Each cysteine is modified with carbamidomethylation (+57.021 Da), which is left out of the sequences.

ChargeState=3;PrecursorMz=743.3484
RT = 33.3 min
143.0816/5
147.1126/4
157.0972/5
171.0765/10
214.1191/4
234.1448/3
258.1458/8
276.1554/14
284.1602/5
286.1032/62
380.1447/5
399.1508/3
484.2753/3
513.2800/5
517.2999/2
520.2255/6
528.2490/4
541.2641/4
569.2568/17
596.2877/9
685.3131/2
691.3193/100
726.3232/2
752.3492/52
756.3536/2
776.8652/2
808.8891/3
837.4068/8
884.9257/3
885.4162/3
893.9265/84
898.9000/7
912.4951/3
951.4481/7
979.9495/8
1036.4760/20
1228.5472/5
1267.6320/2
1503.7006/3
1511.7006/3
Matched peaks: 147.1126 (y(1)); 276.1554 (y(2)); 520.2255 (y(4)); 1503.7006 (y(14)); 752.3492 (y(14) 2+); 808.8891 (y(15) 2+); 837.4068 (y(16) 2+); 893.9265 (y(17) 2+); 951.4481 (y(18) 2+); 979.9495 (y(19) 2+); 1036.4760 (y(20) 2+); 691.3193 (y(20) 3+); 157.0972 (b(2)); 258.1458 (y(2)-H2O); 884.9257 (y(17)-H2O 2+); 885.4162 (y(17)-NH3 2+); 143.0816 (internal-P[Oxidation]G-CO); 171.0765 (internal-P[Oxidation]G); 284.1602 (internal-P[Oxidation]GL); 286.1032 (internal-P[Oxidation]GD); 399.1508 (internal-P[Oxidation]GDP[Oxidation]); 569.2568 (internal-P[Oxidation]GDP[Oxidation]GL)
Likeliest peptide: GVP[Oxidation]GDP[Oxidation]GLP[Oxidation]GRP[Oxidation]GTTIGDEDEK
Estimated confidence: 0.40
Alternatives: something unlisted 0.60

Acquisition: Sample: Bos taurus. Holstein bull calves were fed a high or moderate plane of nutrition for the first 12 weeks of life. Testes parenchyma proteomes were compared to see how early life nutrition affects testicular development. Experimental condition: material: testes parenchyma. The proteins had been digested by trypsin. Instrument = Q Exactive; fragmentation = HCD.